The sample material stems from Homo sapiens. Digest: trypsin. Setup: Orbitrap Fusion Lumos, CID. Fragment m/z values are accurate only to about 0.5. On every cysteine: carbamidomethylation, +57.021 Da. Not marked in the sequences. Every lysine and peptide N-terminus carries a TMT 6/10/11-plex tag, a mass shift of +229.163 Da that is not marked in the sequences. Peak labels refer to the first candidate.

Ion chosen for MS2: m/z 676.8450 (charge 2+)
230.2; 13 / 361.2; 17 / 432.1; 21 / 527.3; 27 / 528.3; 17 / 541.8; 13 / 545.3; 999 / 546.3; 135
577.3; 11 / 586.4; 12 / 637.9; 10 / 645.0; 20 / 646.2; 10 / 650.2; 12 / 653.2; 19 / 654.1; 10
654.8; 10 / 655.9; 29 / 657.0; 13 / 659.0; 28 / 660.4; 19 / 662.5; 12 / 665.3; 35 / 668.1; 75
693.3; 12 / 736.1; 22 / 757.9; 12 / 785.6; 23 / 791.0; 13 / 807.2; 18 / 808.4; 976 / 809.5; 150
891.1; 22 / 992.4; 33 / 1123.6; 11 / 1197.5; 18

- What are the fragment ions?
  y5	545.3
b2	432.1
b3	546.3
b5	808.4
y5-H2O	527.3
a4	665.3
b5 isotope	809.5

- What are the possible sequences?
  MANFDPSVSR
Confidence: high
Next best: none found

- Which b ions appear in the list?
  b2, b3 and b5.

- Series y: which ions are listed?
  y5.